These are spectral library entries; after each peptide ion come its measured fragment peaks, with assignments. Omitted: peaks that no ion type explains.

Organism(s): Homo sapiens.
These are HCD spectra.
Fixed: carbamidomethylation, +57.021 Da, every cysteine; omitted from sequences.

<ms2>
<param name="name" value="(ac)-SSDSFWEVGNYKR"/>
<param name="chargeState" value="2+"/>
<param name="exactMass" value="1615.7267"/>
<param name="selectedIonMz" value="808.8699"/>
<masses>120.081 130.050 136.076 159.092 175.119 185.056 199.072 203.066 272.088 290.099 292.168 303.212 314.099 316.129 332.109 334.157 401.130 419.140 466.278 526.269 548.198 550.234 566.212 580.321 637.344 736.407 752.289 847.440 865.454 1051.532 1198.600</masses>
<heights>18 18 19 15 41 7 19 7 46 6 4 6 31 8 26 5 60 32 8 6 38 5 7 5 100 86 19 16 72 85 26</heights>
<label>"immonium F" "b1" "immonium Y" "immonium W" "y1" "int. SD-18" "b2-18" "int. SD" "int. SDS-18" "int. SDS" "int. YK" "y2" "b3-18" "int. WE" "b3" "int. FW" "b4-18" "b4" "y3" "y8(2+)" "b5-18" "int. SFWE" "b5" "y4" "y5" "y6" "b6" "y7-18" "y7" "y8" "y9"</label>
</ms2>
Confidence: 0.99